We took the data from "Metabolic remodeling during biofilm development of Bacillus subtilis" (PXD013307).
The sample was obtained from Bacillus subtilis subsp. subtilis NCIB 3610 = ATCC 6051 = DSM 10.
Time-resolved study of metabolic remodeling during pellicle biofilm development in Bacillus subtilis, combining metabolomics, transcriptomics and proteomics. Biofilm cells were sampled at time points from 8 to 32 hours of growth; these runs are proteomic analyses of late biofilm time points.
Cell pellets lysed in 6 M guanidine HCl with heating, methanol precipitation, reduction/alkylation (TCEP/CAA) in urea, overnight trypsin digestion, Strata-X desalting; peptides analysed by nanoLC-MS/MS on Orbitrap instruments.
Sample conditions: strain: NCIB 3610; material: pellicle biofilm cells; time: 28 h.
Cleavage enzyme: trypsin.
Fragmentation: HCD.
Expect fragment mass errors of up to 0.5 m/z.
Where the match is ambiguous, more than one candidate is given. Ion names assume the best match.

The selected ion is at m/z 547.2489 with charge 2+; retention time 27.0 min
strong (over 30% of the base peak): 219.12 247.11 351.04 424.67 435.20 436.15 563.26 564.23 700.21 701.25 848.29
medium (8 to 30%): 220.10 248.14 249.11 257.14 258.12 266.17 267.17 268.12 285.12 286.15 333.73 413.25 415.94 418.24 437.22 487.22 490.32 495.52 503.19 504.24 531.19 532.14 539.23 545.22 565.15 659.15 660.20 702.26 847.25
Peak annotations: a2 219.12 | b2 247.11 | y5^2 351.04 | y6^2 424.67 | y3 435.20 | a4 503.19 | b4 531.19 | y4 563.26 | b5 659.15 | y5 700.21 | y6 847.25
Peptide: DMFHQPYR - 99%
PTMs: none; Molecular formula: C49H68N14O13S; Calculated monoisotopic mass: 1092.4811 Da; Precursor mass error: +2.0 ppm; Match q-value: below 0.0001; Protein: Homoserine kinase (thrB, P04948); Order taken from the database: D1-M2, P6-R8